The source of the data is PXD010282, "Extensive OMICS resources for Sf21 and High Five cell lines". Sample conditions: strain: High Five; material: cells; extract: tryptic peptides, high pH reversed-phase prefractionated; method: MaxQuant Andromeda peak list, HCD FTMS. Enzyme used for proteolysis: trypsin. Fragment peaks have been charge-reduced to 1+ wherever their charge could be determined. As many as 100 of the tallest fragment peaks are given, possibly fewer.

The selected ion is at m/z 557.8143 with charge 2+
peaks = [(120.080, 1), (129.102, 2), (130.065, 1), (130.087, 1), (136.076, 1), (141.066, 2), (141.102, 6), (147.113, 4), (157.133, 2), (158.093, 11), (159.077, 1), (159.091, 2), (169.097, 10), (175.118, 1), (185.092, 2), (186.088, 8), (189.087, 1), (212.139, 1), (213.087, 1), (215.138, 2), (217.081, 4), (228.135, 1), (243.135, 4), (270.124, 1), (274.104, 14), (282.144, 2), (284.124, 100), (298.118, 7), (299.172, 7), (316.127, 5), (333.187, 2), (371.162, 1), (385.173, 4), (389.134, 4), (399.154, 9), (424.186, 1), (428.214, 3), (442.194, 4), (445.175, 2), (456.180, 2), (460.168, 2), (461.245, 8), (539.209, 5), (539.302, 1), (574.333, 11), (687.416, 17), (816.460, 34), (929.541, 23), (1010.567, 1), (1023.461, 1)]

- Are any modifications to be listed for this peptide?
  Negative.

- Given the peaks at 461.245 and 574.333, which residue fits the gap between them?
  The match is leucine or isoleucine (L/I): gap 113.088, residue mass 113.084.

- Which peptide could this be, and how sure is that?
  NALELLQTGR [high, 99%]

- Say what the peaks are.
  175.118 = y1; 333.187 = y3; 461.245 = y4; 574.333 = y5; 687.416 = y6; 816.460 = y7; 929.541 = y8; 186.088 = b2; 299.172 = b3; 428.214 = b4; 282.144 = b3-NH3; 158.093 = a2